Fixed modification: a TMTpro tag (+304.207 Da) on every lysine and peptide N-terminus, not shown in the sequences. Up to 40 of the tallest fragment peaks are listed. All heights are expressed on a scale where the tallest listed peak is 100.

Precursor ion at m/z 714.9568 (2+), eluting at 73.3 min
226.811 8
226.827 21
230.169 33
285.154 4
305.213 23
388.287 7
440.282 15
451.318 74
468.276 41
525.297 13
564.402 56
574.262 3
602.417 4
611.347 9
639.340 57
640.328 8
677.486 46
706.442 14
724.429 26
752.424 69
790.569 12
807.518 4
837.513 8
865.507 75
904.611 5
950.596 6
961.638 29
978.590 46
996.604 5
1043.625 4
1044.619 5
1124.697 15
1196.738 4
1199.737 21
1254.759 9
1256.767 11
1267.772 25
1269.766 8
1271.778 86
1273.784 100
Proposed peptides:
1) YGNILLK	0.99
Monoisotopic mass: 1427.8997 Da | Mass error: -0.5 ppm | Cleavages seen: 6 of 6 | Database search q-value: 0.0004 | Order taken from the database: none
Annotation:
285.154: GNI internal
305.213: whole tag
440.282: a1
451.318: y1
468.276: b1
525.297: b2
564.402: y2
611.347: a3
639.340: b3
677.486: y3
706.442: p-NH3^2
724.429: a4
752.424: b4
790.569: y4
837.513: a5
865.507: b5
904.611: y5
950.596: a6
961.638: y6
978.590: b6

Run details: The digesting enzyme was trypsin. The mass spectrometer used for acquisition was Orbitrap Fusion Lumos.